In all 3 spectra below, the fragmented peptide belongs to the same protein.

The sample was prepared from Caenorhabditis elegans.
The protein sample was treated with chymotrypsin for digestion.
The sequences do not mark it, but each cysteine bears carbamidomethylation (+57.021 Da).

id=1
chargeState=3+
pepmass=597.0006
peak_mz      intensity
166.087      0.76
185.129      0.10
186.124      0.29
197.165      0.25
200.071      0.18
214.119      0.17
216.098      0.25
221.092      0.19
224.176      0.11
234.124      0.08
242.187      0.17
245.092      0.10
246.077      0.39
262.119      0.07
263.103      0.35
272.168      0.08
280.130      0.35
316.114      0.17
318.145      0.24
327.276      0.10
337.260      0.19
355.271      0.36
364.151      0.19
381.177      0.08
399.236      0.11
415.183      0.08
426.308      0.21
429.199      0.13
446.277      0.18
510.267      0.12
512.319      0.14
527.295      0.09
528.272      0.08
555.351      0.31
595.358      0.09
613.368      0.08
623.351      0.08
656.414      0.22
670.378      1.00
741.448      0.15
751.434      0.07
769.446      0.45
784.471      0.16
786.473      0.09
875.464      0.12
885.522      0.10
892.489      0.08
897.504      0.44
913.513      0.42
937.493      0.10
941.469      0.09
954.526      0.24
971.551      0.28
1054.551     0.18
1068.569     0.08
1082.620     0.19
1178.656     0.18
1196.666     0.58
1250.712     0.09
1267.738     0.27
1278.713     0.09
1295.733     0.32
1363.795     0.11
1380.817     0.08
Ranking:
* KLIAEDVQGKNVLTNF (confidence 0.99)
Peak annotations: 166.09 [y1]; 280.13 [y2]; 381.18 [y3]; 892.49 [y8]; 242.19 [b2]; 355.27 [b3]; 426.31 [b4]; 555.35 [b5]; 670.38 [b6]; 769.45 [b7]; 897.50 [b8]; 954.53 [b9]; 1082.62 [b10]; 1196.67 [b11]; 1295.73 [b12]; 262.12 [y2-H2O]; 263.10 [y2-NH3]; 364.15 [y3-NH3]; 875.46 [y8-NH3]; 224.18 [b2-H2O]; 337.26 [b3-H2O]; 751.43 [b7-H2O]; 937.49 [b9-NH3]; 1178.66 [b11-H2O]; 1278.71 [b12-NH3]; 327.28 [a3]; 741.45 [a7]; 1267.74 [a12]; 185.13 [int IA]; 186.12 [int GK]; 214.12 [int NV]; 216.10 [int TN]; 316.11 [int AED]; 399.24 [int GKNV]; 415.18 [int AEDV]; 429.20 [int IAED]

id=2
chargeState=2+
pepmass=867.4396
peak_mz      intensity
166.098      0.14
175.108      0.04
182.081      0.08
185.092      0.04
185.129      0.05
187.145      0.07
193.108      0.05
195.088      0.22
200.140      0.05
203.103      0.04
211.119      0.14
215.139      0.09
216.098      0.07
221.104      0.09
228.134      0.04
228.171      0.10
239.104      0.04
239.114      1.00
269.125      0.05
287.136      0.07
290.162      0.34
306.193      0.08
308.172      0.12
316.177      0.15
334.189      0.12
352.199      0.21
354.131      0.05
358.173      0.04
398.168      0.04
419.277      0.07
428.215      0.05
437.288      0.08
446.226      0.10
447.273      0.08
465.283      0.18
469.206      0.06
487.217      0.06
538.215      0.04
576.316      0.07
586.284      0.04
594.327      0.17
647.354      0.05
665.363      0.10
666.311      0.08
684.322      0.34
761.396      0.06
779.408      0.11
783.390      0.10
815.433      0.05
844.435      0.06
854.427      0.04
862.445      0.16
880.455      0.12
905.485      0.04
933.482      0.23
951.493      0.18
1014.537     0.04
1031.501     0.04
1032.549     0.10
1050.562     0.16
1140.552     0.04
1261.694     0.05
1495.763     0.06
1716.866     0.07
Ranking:
* HTLIEANTAVKTTDGY (confidence 0.99)
Peak annotations: 182.08 [y1]; 239.10 [y2]; 354.13 [y3]; 684.32 [y6]; 783.39 [y7]; 854.43 [y8]; 1140.55 [y11]; 239.11 [b2]; 352.20 [b3]; 465.28 [b4]; 594.33 [b5]; 665.36 [b6]; 779.41 [b7]; 880.46 [b8]; 951.49 [b9]; 1050.56 [b10]; 538.22 [y5-H2O]; 666.31 [y6-H2O]; 221.10 [b2-H2O]; 334.19 [b3-H2O]; 447.27 [b4-H2O]; 576.32 [b5-H2O]; 647.35 [b6-H2O]; 761.40 [b7-H2O]; 862.45 [b8-H2O]; 933.48 [b9-H2O]; 1032.55 [b10-H2O]; 1261.69 [b12-H2O]; 211.12 [a2]; 437.29 [a4]; 175.11 [int TT-CO]; 185.09 [int TT-H2O]; 187.15 [int TL-CO]; 203.10 [int TT]; 215.14 [int TL]; 216.10 [int NT]; 228.17 [int VK]; 269.13 [int ANT-H2O]; 287.14 [int ANT]; 358.17 [int ANTA]; 428.22 [int IEAN]; 446.23 [int KTTD]

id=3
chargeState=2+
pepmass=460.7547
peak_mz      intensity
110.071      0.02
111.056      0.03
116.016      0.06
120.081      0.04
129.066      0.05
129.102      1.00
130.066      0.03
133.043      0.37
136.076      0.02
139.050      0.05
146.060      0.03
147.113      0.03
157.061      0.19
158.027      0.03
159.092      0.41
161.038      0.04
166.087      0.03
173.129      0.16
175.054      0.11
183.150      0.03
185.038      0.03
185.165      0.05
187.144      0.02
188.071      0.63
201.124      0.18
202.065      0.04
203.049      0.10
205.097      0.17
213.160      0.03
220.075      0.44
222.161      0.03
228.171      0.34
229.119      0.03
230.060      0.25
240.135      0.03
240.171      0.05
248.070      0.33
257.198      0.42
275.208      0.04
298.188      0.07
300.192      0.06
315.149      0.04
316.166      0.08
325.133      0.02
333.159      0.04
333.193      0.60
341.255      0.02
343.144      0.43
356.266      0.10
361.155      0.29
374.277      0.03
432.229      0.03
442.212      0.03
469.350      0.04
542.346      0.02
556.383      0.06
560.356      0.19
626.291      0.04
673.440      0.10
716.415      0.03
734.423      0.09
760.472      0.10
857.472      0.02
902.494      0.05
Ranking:
* CSIVKKW (confidence 0.98)
Peak annotations: 205.10 [y1]; 333.19 [y2]; 560.36 [y4]; 673.44 [y5]; 760.47 [y6]; 248.07 [b2]; 361.16 [b3]; 716.42 [b6]; 316.17 [y2-NH3]; 542.35 [y4-H2O]; 230.06 [b2-H2O]; 343.14 [b3-H2O]; 442.21 [b4-H2O]; 133.04 [a1]; 220.08 [a2]; 333.16 [a3]; 173.13 [int SI-CO]; 185.17 [int IV-CO]; 201.12 [int SI]; 213.16 [int IV]; 228.17 [int VK]; 257.20 [int KK]; 300.19 [int SIV]; 341.26 [int IVK]; 356.27 [int VKK]; 469.35 [int IVKK]; 159.09 [W immonium]

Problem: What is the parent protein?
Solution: Small ribosomal subunit protein eS1 (rps-3A, P48154).

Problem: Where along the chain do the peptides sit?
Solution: KLIAEDVQGKNVLTNF (83-98), CSIVKKW (109-115), HTLIEANTAVKTTDGY (116-131).

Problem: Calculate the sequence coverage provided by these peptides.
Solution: The coverage comes to 39 of 257 residues, or 15%.